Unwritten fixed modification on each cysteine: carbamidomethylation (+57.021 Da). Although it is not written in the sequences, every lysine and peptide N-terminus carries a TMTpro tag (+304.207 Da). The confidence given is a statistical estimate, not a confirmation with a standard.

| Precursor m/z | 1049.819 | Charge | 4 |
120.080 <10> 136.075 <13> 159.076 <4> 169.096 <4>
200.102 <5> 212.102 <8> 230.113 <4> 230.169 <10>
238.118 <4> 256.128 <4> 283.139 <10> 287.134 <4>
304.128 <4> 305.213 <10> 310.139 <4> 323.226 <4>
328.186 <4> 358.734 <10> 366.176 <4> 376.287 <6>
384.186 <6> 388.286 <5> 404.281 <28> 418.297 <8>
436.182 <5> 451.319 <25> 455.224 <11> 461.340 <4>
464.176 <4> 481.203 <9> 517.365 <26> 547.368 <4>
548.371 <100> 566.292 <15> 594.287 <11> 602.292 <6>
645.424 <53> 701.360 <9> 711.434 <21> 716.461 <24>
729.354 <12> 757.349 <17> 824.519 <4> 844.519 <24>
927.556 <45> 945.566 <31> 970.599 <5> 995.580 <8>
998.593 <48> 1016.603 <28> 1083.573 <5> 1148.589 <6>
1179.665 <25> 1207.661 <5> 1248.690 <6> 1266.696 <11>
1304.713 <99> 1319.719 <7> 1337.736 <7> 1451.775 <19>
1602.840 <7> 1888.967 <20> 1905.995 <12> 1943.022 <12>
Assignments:
451.319: y(1) +K
548.371: y(2) +P
711.434: y(3) +Y
824.519: y(4) +L
995.580: y(6) +GN
1207.661: y(8) +PD
1304.713: y(9) +P
404.281: b(1) +V
517.365: b(2) +I
645.424: b(3) +Q
716.461: b(4) +A
844.519: b(5) +Q
945.566: b(6) +T
1016.603: b(7) +A
1179.665: b(8) +Y
1266.696: b(9) +S
1337.736: b(10) +A
1451.775: b(11) +N
1905.995: b(16)
927.556: b(6)-18
998.593: b(7)-18
1248.690: b(9)-18
1319.719: b(10)-18
1602.840: b(13)-17
1888.967: b(16)-17
376.287: a(1)
159.076: internal-SA
169.096: internal-PA
200.102: internal-QA
212.102: internal-NP
230.113: internal-QT
238.118: internal-PAS-18
256.128: internal-PAS
283.139: internal-ANP
287.134: internal-ASQ
310.139: internal-PPD
328.186: internal-LVD
384.186: internal-PASQ
436.182: internal-YSAN
455.224: internal-PASQA
481.203: internal-PPDGN
594.287: internal-PPDGNL
602.292: internal-PASQAF
120.080: immonium F
136.075: immonium Y
305.213: intact tag
Call: VIQAQTAYSANPASQAFVLVDASAALPPDGNLYPK
Assignment confidence: 99%
Chemical formula: C178[13C]14H301N43[15N]4O57 | Calculated monoisotopic mass: 4195.2451 Da | Intensity explained: 86% | Bonds covered: 19 of 34 | Protein: Syntenin-1 (Sdcbp, O08992) | Residues: 15-49 | Species: Mus musculus | Measured neutral mass: 4195.247 Da

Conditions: In terms of species, the sample is from Mus musculus. Sample conditions: material: chondrocytes; extract: total protein (unenriched); fraction: 11. Digested with trypsin. Data were collected on Orbitrap Fusion Lumos.